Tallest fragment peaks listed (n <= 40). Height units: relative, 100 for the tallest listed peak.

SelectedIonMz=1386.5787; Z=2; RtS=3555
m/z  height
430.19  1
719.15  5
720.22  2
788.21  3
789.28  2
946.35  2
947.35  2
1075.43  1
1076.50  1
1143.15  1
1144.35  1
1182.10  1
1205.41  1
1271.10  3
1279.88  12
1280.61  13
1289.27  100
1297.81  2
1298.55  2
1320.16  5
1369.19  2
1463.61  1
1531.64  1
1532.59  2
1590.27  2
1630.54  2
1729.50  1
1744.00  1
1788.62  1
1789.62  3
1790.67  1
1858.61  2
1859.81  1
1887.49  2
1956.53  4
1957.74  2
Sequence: [+229.1629]-AESSDS[+79.9663]GAES[+79.9663]EEEEAQEELK[+229.1629] - 65% or [+229.1629]-AES[+79.9663]SDSGAES[+79.9663]EEEEAQEELK[+229.1629] - 10% or [+229.1629]-AESS[+79.9663]DSGAES[+79.9663]EEEEAQEELK[+229.1629] - 10% or other - 15%
The peaks do not settle the modification site.
Neutral mass: 2771.143 Da
Peak assignments for the first candidate: 946.35: y(6) | 719.15: b(5) | 1531.64: y(11)-H3PO4 | 788.21: b(6)-H3PO4 | 720.22: b(5) 13C | 789.28: b(6)-H3PO4 13C | 947.35: y(6) 13C

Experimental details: Sample source (organism): Mus musculus. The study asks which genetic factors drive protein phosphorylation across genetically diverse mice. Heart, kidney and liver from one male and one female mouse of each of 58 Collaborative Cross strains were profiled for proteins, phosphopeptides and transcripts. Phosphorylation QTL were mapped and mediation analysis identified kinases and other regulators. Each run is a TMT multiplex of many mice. Recorded for this sample: strain: Collaborative Cross strains (mixed in multiplex); material: liver; treatment: fasted 6 hours; extract: Fe-NTA phosphopeptide enrichment; multiplexed samples: male and female mice of 58 Collaborative Cross strains plus pooled reference. The sample was digested using trypsin. Fragmentation: CID. The fragment scans are low resolution (about ±0.5 m/z).